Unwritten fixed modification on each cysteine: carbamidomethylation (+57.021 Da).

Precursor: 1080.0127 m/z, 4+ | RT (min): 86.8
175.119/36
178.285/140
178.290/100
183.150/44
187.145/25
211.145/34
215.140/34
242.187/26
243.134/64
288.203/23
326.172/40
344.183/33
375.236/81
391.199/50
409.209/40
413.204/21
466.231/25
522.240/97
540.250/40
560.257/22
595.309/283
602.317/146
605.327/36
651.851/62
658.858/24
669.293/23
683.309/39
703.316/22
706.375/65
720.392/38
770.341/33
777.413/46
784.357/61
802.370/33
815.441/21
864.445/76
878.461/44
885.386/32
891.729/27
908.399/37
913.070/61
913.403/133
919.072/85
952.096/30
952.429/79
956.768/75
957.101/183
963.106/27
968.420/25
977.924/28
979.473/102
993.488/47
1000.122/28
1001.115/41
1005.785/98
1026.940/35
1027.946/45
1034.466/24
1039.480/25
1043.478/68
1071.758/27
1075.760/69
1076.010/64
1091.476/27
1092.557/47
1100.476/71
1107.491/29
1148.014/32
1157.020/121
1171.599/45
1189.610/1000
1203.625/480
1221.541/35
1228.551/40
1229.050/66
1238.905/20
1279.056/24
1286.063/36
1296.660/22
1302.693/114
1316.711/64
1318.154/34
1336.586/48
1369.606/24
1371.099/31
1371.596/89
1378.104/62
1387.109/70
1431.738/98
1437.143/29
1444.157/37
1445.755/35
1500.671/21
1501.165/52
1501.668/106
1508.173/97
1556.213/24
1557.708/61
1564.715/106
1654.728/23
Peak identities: no assignments
Peptide: unassigned

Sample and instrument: Species of origin: Escherichia coli. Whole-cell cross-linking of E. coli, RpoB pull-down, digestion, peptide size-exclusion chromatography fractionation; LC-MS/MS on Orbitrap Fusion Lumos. Conditions of this sample: fraction: peptide SEC fraction 5. The sample was digested using trypsin. Spectra from Orbitrap Fusion Lumos, fragmentation method HCD.